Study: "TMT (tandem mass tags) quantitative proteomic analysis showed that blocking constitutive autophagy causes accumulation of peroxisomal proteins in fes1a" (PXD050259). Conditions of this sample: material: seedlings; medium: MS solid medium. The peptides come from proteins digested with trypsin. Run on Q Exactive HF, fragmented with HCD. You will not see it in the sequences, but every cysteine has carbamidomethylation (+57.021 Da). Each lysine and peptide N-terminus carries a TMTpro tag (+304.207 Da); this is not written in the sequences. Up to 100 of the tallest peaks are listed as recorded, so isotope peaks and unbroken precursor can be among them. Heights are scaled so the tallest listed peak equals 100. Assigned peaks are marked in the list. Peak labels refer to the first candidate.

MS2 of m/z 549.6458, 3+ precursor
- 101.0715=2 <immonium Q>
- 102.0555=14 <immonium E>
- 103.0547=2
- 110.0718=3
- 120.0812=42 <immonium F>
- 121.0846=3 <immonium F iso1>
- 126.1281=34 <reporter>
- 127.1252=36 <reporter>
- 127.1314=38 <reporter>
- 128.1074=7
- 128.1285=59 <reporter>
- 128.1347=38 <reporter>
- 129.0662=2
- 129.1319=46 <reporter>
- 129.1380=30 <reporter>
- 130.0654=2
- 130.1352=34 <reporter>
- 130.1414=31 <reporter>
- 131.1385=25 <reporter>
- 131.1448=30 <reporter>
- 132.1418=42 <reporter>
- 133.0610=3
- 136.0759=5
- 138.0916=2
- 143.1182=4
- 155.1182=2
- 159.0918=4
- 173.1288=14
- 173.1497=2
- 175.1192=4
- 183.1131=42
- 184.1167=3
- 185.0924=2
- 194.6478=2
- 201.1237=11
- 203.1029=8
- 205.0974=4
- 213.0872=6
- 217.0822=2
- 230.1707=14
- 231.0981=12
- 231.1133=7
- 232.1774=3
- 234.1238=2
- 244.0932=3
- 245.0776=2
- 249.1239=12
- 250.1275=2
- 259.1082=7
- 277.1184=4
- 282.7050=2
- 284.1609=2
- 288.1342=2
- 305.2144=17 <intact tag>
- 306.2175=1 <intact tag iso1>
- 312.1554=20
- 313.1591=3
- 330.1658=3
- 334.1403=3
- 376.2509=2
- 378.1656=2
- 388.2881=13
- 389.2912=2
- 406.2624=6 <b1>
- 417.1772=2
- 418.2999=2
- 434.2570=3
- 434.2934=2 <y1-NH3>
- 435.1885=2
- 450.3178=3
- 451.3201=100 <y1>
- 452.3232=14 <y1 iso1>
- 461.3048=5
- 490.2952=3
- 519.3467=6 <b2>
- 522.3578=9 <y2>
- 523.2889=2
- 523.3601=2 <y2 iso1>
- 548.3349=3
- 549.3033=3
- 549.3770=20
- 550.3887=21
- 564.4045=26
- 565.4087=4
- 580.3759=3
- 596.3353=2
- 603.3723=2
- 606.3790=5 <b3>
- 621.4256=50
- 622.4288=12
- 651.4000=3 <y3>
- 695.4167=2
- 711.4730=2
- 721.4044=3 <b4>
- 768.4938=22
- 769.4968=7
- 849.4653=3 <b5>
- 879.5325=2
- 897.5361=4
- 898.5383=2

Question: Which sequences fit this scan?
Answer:
* TLSDQFEAK [99%]

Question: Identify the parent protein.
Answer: Large ribosomal subunit protein eL19x (RPL19A, Q9SRX2), residues 154 to 162; it is shared, with other genes numbering 3.

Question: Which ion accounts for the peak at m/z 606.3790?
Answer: For m/z 606.3790, the assignment is b3: the first 3 residues (TLS), charge 1+.